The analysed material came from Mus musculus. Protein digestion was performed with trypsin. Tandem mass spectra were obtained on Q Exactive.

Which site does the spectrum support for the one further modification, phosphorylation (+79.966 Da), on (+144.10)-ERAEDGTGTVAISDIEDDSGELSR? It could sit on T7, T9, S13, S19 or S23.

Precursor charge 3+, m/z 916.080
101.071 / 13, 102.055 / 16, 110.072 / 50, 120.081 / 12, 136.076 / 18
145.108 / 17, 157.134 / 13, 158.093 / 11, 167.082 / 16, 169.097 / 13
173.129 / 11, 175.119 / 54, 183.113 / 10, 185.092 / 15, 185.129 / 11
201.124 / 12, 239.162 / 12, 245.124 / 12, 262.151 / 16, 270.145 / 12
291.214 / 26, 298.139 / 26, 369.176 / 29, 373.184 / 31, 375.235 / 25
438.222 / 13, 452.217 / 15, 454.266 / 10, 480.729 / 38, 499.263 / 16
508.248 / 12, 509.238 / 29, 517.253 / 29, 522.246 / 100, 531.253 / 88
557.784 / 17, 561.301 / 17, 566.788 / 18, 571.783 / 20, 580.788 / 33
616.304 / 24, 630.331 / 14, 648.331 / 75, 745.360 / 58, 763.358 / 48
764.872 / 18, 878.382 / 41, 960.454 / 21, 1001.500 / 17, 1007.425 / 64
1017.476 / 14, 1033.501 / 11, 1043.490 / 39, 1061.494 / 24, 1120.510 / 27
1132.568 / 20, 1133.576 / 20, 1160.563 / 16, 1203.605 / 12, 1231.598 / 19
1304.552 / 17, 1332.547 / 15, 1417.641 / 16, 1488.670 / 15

ion(s): b9^2 at 531.253, b10^2 at 580.788 and b9 at 1061.494 | fits: S13 | does not fit: T9. Modification at S13 explains b8^2 at 480.729, b9^2 at 531.253 and b10^2 at 580.788; modification at T7 does not. Modification at S13 explains y6 at 648.331, y7 at 763.358 and y9 at 1007.425; modification at S19 does not. The modified site is S13, giving (+144.10)-ERAEDGTGTVAIS(+79.97)DIEDDSGELSR.

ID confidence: 0.99
Annotation: {"imm. E": 102.06, "intact tag": 145.11, "int AI-28": 157.13, "y1-17": 158.09, "int TV-28": 173.13, "y1": 175.12, "int TV-18": 183.11, "int AI": 185.13, "int TV": 201.12, "y2-17": 245.12, "y2": 262.15, "b5^2": 373.18, "y3": 375.24, "b7^2": 452.22, "b8^2": 480.73, "b9-18^2": 522.25, "b9^2": 531.25, "y5": 561.30, "b10-18^2": 571.78, "b10^2": 580.79, "b11^2": 616.30, "b4": 630.33, "y6": 648.33, "b5": 745.36, "y7": 763.36, "b14-98^2": 764.87, "y8": 878.38, "b8": 960.45, "y9": 1007.43, "a9": 1033.50, "b9-18": 1043.49, "b9": 1061.49, "y10": 1120.51, "a10": 1132.57, "a10+i": 1133.58, "b10": 1160.56, "a11": 1203.61, "b11": 1231.60, "y12-98": 1304.55, "y13-98": 1417.64, "y14-98": 1488.67}